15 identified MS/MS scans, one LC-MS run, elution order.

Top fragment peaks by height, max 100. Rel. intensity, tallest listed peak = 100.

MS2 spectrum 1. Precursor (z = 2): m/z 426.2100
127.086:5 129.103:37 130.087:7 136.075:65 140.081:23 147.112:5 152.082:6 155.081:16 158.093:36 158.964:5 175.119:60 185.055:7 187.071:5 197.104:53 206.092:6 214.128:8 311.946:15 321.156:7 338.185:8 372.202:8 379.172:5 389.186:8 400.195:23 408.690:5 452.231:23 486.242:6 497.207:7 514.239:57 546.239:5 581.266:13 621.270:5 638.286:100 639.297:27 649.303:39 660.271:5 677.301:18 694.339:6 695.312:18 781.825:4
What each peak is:
175.12	y(1) +R
338.19	y(2) +Y
452.23	y(3) +N
581.27	y(4) +E
638.29	y(5) +G
214.13	b(2) +GR
400.20	b(4) +GE
514.24	b(5) +N
677.30	b(6) +Y
158.09	y(1)-NH3
321.16	y(2)-NH3
621.27	y(5)-NH3
389.19	y(6)-NH3++
197.10	b(2)-NH3
497.21	b(5)-NH3
660.27	b(6)-NH3
372.20	a(4)
486.24	a(5)
649.30	a(6)
187.07	internal GE
136.08	Imm-Y
Assignment: GRGENYR
Confidence in the match: near certain
Monoisotopic mass: 850.4046 Da; Precursor error: +1.0 ppm; Bonds covered: 5 of 6; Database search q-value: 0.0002; Species: Rattus norvegicus; Observed mass: 850.405 Da; Stretches of unproven order: G1-R2

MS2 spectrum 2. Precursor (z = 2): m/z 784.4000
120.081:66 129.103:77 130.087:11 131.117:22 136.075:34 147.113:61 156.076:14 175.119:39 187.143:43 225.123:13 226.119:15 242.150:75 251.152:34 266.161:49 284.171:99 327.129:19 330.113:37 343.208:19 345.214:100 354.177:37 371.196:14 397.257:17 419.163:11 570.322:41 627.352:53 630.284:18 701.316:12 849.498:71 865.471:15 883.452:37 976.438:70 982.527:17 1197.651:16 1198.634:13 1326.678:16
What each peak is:
147.11	y(1) +K
345.21	y(3) +PT
570.32	y(6) +PGA
627.35	y(7) +G
883.45	y(9) +QQ
982.53	y(10) +V
1326.68	y(13) +ESQ
242.15	b(2) +LQ
371.20	b(3) +E
129.10	y(1)-H2O
130.09	y(1)-NH3
225.12	b(2)-NH3
226.12	internal PGA
Assignment: LQESQVQQGPGAPTK
Confidence in the match: very likely
Monoisotopic mass: 1566.8002 Da; Precursor error: -9.4 ppm; Bonds covered: 8 of 14; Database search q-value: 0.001; Species: Rattus norvegicus; Observed mass: 1566.785 Da; Stretches of unproven order: L1-Q2, S4-Q5, P10-A12, P13-T14

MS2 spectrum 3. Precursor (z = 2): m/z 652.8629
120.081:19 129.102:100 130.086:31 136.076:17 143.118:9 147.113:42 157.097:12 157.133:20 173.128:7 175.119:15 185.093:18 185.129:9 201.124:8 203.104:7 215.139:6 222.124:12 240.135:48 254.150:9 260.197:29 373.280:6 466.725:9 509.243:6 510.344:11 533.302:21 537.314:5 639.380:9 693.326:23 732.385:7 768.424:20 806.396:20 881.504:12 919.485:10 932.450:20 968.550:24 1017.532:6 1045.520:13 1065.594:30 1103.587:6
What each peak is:
147.11	y(1) +K
260.20	y(2) +I
373.28	y(3) +I
510.34	y(4) +H
639.38	y(5) +E
768.42	y(6) +E
881.50	y(7) +L
968.55	y(8) +S
1065.59	y(9) +P
533.30	y(9)++
240.14	b(2) +(pyro)-QK
932.45	b(8)
466.73	b(8)++
1045.52	b(9) +I
129.10	y(1)-H2O
130.09	y(1)-NH3
222.12	b(2)-H2O
1017.53	a(9)
157.10	internal PS-CO
173.13	internal SL-CO
185.09	internal PS
201.12	internal SL
Assignment: (pyro)-QKPSLEEHIIK
Confidence in the match: near certain
Monoisotopic mass: 1303.7136 Da; Precursor error: -1.8 ppm; Bonds covered: 9 of 10; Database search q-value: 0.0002; Species: Rattus norvegicus; Observed mass: 1303.711 Da; Stretches of unproven order: Q1-K2

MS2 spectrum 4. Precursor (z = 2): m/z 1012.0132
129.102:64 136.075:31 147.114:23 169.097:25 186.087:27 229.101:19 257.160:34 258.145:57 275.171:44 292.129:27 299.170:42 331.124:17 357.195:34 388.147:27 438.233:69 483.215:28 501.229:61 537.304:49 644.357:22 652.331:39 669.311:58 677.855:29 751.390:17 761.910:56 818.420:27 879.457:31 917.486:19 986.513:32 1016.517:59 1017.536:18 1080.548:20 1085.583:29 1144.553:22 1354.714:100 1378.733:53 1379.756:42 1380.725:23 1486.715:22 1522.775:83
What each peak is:
147.11	y(1) +K
275.17	y(2) +Q
438.23	y(3) +Y
537.30	y(4) +V
652.33	y(5) +D
751.39	y(6) +V
1016.52	y(8) +HQ
1354.71	y(11) +PLQ
677.86	y(11)++
1522.78	y(13) +PA
761.91	y(13)++
299.17	b(3) +LGQ
501.23	b(5) +SD
669.31	b(7) +PA
879.46	b(9) +PL
1144.55	b(11) +QH
1486.72	b(14) +QVD
129.10	y(1)-H2O
257.16	y(2)-H2O
258.15	y(2)-NH3
483.22	b(5)-H2O
169.10	internal PA
186.09	internal GQ
292.13	internal YQ
331.12	internal QSD
388.15	internal GQSD
136.08	Imm-Y
Assignment: LGQSDPAPLQHQVDVYQK
Confidence in the match: near certain
Monoisotopic mass: 2022.0171 Da; Precursor error: -2.6 ppm; Bonds covered: 12 of 17; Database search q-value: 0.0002; Species: Rattus norvegicus; Observed mass: 2022.012 Da; Stretches of unproven order: L1-Q3, S4-D5, P6-A7, P8-L9

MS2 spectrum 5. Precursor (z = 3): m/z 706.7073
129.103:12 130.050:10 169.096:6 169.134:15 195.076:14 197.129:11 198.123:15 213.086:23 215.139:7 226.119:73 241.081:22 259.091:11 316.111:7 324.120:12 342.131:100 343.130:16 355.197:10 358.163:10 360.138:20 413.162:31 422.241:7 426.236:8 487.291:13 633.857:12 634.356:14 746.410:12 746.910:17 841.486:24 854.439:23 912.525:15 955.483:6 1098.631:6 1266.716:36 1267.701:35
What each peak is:
487.29	y(5)
841.49	y(8) +PEK
912.53	y(9) +A
1098.63	y(11) +SV
1266.72	y(13) +PA
633.86	y(13)++
746.41	y(15)++ +PQ
130.05	b(1) +(ac)-S
259.09	b(2) +E
360.14	b(3) +T
129.10	y(1)-H2O
241.08	b(2)-H2O
342.13	b(3)-H2O
413.16	b(4)-H2O
169.10	internal AP
169.13	internal PV-CO
197.13	internal PV
198.12	internal PQ-CO
226.12	internal PQ
355.20	internal PEK
422.24	internal PVPQ
426.24	internal APEK
634.36	y(13)++ M+1
746.91	y(15)++ M+1
Assignment: (ac)-SETAPVPQPASVAPEKPAATK
Confidence in the match: very likely
Monoisotopic mass: 2117.1004 Da; Precursor error: -0.2 ppm; Bonds covered: 9 of 20; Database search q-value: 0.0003; Species: Rattus norvegicus; Observed mass: 2117.100 Da; Stretches of unproven order: A4-V6, P7-Q8, P9-A10, S11-V12, P14-K16, P17-K21

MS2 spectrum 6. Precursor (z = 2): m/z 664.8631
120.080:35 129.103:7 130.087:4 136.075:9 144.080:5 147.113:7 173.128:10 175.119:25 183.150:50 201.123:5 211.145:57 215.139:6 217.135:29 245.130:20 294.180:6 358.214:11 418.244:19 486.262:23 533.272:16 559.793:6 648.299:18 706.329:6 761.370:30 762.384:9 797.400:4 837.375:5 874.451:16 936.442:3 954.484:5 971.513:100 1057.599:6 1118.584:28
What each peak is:
175.12	y(1) +R
418.24	y(3) +KD
533.27	y(4) +D
648.30	y(5) +D
761.37	y(6) +I
874.45	y(7) +I
971.51	y(8) +P
486.26	y(8)++
1118.58	y(9) +F
559.79	y(9)++
211.15	b(2) +LP
358.21	b(3) +F
954.48	y(8)-NH3
183.15	a(2)
217.14	internal PF-CO
245.13	internal PF
120.08	Imm-F
Assignment: LPFPIIDDKDR
Confidence in the match: near certain
Monoisotopic mass: 1327.7136 Da; Precursor error: -1.5 ppm; Bonds covered: 8 of 10; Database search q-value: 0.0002; Species: Rattus norvegicus; Observed mass: 1327.712 Da; Stretches of unproven order: L1-P2, K9-D10

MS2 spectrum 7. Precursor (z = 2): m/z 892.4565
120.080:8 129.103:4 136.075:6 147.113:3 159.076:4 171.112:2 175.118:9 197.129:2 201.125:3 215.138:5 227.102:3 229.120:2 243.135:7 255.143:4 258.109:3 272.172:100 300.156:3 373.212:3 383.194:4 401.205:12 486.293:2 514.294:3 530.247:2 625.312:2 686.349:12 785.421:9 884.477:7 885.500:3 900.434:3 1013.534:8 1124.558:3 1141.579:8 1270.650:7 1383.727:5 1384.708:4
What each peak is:
175.12	y(1) +R
272.17	y(2) +P
686.35	y(6)
785.42	y(7) +V
884.48	y(8) +V
1013.53	y(9) +E
1141.58	y(10) +Q
1270.65	y(11) +E
1383.73	y(12) +L
159.08	b(2) +TG
401.21	b(4) +LE
514.29	b(5) +L
900.43	b(8) +EQE
255.14	y(2)-NH3
1124.56	y(10)-NH3
383.19	b(4)-H2O
625.31	b(6)-H2O
373.21	a(4)
486.29	a(5)
171.11	internal GL
201.13	internal EV-CO
215.14	internal LE-CO
229.12	internal EV
243.14	internal LE
258.11	internal EQ
300.16	internal GLE
Assignment: TGLELEQEVVGLEDPR
Confidence in the match: near certain
Monoisotopic mass: 1782.9000 Da; Precursor error: -0.8 ppm; Bonds covered: 10 of 15; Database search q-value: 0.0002; Species: Rattus norvegicus; Observed mass: 1782.898 Da; Stretches of unproven order: T1-G2, L3-E4, G11-D14

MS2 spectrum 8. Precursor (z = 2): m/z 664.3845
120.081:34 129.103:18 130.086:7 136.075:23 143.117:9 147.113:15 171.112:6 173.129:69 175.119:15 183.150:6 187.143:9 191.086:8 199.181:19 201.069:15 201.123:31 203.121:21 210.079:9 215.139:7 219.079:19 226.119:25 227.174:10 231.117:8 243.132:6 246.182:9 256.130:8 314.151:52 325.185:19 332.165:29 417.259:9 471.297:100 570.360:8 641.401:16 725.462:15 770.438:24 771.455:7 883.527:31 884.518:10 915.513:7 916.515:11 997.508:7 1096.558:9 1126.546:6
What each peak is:
147.11	y(1) +K
246.18	y(2) +V
471.30	y(4) +PQ
570.36	y(5) +V
641.40	y(6) +A
770.44	y(7) +E
883.53	y(8) +L
219.08	b(2) +MS
332.17	b(3) +L
129.10	y(1)-H2O
130.09	y(1)-NH3
201.07	b(2)-H2O
314.15	b(3)-H2O
191.09	a(2)
143.12	internal AV-CO
171.11	internal AV
173.13	internal SL-CO
201.12	internal SL
215.14	internal LE-CO
226.12	internal PQ
243.13	internal LE
Assignment: MSLILEAVPQVK
Confidence in the match: near certain
Monoisotopic mass: 1326.7581 Da; Precursor error: -2.8 ppm; Bonds covered: 9 of 11; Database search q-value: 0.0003; Species: Rattus norvegicus; Observed mass: 1326.754 Da; Stretches of unproven order: M1-S2, P9-Q10

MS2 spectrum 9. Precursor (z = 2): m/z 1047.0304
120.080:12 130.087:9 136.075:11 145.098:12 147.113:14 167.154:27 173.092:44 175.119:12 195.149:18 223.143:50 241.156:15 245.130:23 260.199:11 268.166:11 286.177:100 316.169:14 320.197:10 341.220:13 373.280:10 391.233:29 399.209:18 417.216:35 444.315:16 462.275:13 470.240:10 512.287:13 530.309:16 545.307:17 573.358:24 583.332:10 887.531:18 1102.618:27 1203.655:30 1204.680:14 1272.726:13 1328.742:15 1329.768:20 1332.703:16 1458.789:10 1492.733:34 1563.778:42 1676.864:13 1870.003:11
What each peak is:
147.11	y(1) +K
260.20	y(2) +I
373.28	y(3) +L
444.32	y(4) +A
573.36	y(5) +E
887.53	y(8) +NTV
1102.62	y(11) +GSA
1203.66	y(12) +T
1332.70	y(13) +E
1492.73	y(14) +C(cam)
1563.78	y(15) +A
1676.86	y(16) +L
173.09	b(2) +TA
286.18	b(3) +L
417.22	b(4) +M
530.31	b(5) +L
130.09	y(1)-NH3
268.17	b(3)-H2O
399.21	b(4)-H2O
512.29	b(5)-H2O
583.33	b(6)-H2O
145.10	a(2)
316.17	internal ALM
Assignment: TALMLAC(cam)ETGSANTVEALIK
Confidence in the match: near certain
Monoisotopic mass: 2092.0544 Da; Precursor error: -3.9 ppm; Bonds covered: 14 of 19; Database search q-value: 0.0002; Species: Rattus norvegicus; Observed mass: 2092.046 Da; Stretches of unproven order: T1-A2, G10-A12, N13-V15

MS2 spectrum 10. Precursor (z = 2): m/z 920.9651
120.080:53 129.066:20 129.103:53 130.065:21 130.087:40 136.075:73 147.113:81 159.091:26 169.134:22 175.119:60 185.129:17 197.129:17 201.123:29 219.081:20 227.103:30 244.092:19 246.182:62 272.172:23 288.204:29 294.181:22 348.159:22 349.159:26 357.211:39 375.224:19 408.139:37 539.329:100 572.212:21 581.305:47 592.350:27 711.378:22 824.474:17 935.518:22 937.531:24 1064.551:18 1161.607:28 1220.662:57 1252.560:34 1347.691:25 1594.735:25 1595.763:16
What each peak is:
175.12	y(1) +R
272.17	y(2) +P
539.33	y(5) +PVA
711.38	y(7) +GD
408.14	b(3) +YED
136.08	Imm-Y
159.09	Imm-W
Assignment: YEDVNPWLLGDPVAPR
Confidence in the match: near certain
Monoisotopic mass: 1839.9155 Da; Precursor error: +0.1 ppm; Bonds covered: 5 of 15; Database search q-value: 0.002; Observed mass: 1839.916 Da; Stretches of unproven order: Y1-D3, V4-L9, G10-D11, P12-A14

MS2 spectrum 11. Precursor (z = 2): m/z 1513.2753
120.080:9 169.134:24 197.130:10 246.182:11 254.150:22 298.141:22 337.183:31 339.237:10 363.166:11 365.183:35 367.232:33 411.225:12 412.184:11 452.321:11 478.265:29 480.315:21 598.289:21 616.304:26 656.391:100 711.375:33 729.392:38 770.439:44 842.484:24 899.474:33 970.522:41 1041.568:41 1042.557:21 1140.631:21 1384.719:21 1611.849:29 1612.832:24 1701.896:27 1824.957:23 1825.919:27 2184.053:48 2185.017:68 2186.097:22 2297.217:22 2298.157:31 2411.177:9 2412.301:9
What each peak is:
246.18	y(2) +VK
656.39	y(6)
770.44	y(7) +N
899.47	y(8) +E
970.52	y(9) +A
1041.57	y(10) +A
1140.63	y(11) +V
1384.72	y(13) +ED
1611.85	y(15) +NI
1824.96	y(18) +GGV
2184.05	y(22)
363.17	b(3) +SFQ
616.30	b(6) +GPV
729.39	b(7) +L
842.48	b(8) +I
598.29	b(6)-H2O
711.38	b(7)-H2O
169.13	internal PV-CO
197.13	internal PV
254.15	internal GPV
298.14	internal PEA
367.23	internal GPVL
411.23	internal PEAI
412.18	internal AENP
480.32	internal PVLIG
120.08	Imm-F
Assignment: SFQGPVLIGSSQGGVNIEDVAAENPEAIVK
Confidence in the match: very likely
Monoisotopic mass: 3024.5404 Da; Precursor error: -1.4 ppm; Bonds covered: 14 of 29; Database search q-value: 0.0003; Observed mass: 3024.536 Da; Stretches of unproven order: S1-Q3, G4-V6, G9-Q12, G13-V15, N16-I17, E18-D19, P25-I28, V29-K30

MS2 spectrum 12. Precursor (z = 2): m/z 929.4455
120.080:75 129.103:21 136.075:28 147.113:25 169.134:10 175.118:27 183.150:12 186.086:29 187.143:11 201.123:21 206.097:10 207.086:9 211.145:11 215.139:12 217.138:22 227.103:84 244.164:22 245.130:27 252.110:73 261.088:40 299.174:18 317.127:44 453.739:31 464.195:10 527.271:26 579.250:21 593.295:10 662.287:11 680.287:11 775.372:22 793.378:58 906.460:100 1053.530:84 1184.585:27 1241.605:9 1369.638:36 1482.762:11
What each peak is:
252.11	b(2) +HN
579.25	b(5) +PTE
680.29	b(6) +T
793.38	b(7) +I
906.46	b(8) +L
453.74	b(8)++
1053.53	b(9) +F
527.27	b(9)++
1184.59	b(10) +M
1241.61	b(11) +G
1369.64	b(12) +Q
1482.76	b(13) +L
227.10	y(2)-H2O
662.29	b(6)-H2O
775.37	b(7)-H2O
186.09	internal GQ
187.14	internal TI-CO
215.14	internal TI
217.14	internal LM-CO
245.13	internal LM
261.09	internal ME
317.13	internal MGQ
464.20	internal FMGQ
120.08	Imm-F
Assignment: HNPTETILFMGQLMEP
Confidence in the match: near certain
Monoisotopic mass: 1856.8801 Da; Precursor error: -2.0 ppm; Bonds covered: 10 of 15; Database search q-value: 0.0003; Species: Rattus norvegicus; Observed mass: 1856.876 Da; Stretches of unproven order: H1-N2, P3-E5, M14-P16

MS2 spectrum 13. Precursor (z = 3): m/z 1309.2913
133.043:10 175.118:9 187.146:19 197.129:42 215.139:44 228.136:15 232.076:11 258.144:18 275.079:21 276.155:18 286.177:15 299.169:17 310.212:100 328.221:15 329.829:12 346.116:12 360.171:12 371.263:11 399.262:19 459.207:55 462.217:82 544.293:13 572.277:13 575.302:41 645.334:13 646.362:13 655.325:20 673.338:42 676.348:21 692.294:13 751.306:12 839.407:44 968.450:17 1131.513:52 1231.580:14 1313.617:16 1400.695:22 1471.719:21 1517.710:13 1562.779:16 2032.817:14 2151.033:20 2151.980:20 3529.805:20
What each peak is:
276.16	y(2) +EK
462.22	y(4) +GE
575.30	y(5) +L
676.35	y(6) +T
839.41	y(7) +Y
968.45	y(8) +E
1131.51	y(9) +Y
1400.70	y(12) +GLV
1471.72	y(13) +A
2151.03	y(19)
215.14	b(2) +LT
328.22	b(3) +L
399.26	b(4) +A
673.34	b(7) +C(cam)GG
258.14	y(2)-H2O
197.13	b(2)-H2O
310.21	b(3)-H2O
655.33	b(7)-H2O
187.15	a(2)
371.26	a(4)
645.33	a(7)
228.14	internal LN
232.08	internal AC(cam)
275.08	internal C(cam)GG
286.18	internal TLA
299.17	internal ALN
346.12	internal AC(cam)GG
133.04	Imm-C(cam)
Assignment: LTLAC(cam)GGIALNSFDDLNPDC(cam)LGHAGLVYEYTLGEEK
Confidence in the match: very likely
Monoisotopic mass: 3924.8550 Da; Precursor error: -0.7 ppm; Bonds covered: 14 of 35; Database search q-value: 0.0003; Species: Rattus norvegicus; Observed mass: 3924.852 Da; Stretches of unproven order: L1-T2, C5-G7, I8-N17, P18-H23, G25-V27, G33-E34, E35-K36

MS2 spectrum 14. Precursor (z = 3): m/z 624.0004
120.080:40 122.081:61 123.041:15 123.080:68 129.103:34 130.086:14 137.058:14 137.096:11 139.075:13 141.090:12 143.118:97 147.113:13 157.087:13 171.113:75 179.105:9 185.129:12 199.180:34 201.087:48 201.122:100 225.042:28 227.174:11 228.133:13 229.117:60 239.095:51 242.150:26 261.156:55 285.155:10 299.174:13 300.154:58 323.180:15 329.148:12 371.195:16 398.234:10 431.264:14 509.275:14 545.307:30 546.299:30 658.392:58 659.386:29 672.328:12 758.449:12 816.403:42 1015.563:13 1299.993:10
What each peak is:
147.11	y(1) +K
261.16	y(2) +N
431.26	y(4) +AV
545.31	y(5) +N
658.39	y(6) +L
171.11	b(2) +GL
242.15	b(3) +A
371.20	b(4) +E
672.33	b(7) +VSD
129.10	y(1)-H2O
130.09	y(1)-NH3
143.12	a(2)
285.16	internal NAV
299.17	internal LNA
300.15	internal AEV
329.15	internal AEQ
Assignment: GLAEVSDIAEQVLNAVNK
Confidence in the match: near certain
Monoisotopic mass: 1868.9844 Da; Precursor error: -2.7 ppm; Bonds covered: 9 of 17; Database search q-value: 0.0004; Species: Rattus norvegicus; Observed mass: 1868.979 Da; Stretches of unproven order: G1-L2, V5-D7, I8-V12, A15-V16

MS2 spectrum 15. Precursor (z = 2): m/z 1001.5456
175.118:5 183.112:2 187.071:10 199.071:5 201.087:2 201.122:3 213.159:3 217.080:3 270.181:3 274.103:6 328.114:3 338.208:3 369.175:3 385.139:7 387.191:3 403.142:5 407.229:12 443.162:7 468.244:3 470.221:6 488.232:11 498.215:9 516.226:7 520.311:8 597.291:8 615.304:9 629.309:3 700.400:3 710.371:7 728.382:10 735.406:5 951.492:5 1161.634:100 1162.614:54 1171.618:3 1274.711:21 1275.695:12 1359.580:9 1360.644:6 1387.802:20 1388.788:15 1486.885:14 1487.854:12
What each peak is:
175.12	y(1) +R
735.41	y(6)
951.49	y(8) +SE
1161.63	y(10) +PL
1274.71	y(11) +I
1387.80	y(12) +L
1486.89	y(13) +V
217.08	b(2) +ES
403.14	b(4) +EG
516.23	b(5) +I
615.30	b(6) +V
728.38	b(7) +L
199.07	b(2)-H2O
328.11	b(3)-H2O
385.14	b(4)-H2O
498.22	b(5)-H2O
597.29	b(6)-H2O
710.37	b(7)-H2O
488.23	a(5)
183.11	internal LS-H2O
187.07	internal EG
201.12	internal LS
213.16	internal IV
270.18	internal GIV
274.10	internal SEG
387.19	internal SEGI
Assignment: ESEGIVLIPLSEVFQVSR
Confidence in the match: near certain
Monoisotopic mass: 2001.0783 Da; Precursor error: -0.8 ppm; Bonds covered: 9 of 17; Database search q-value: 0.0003; Observed mass: 2001.077 Da; Stretches of unproven order: E1-S2, E3-G4, P9-L10, S11-E12, V13-S17

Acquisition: The specimen is from Rattus norvegicus. The study asks how sympathetic neurons affect cardiomyocyte network dynamics and conduction, using neonatal rat cardiomyocyte monocultures and sympathetic stellate neuron–cardiomyocyte co-cultures. Label-free proteomics compared co-cultures with myocyte monocultures. Only the co-culture runs are in this set. The sample: material: neonatal cardiomyocyte and sympathetic neuron co-culture cells; treatment: co-culture with sympathetic stellate neurons. Peptides were produced with trypsin as the protease. Data acquired on Q Exactive.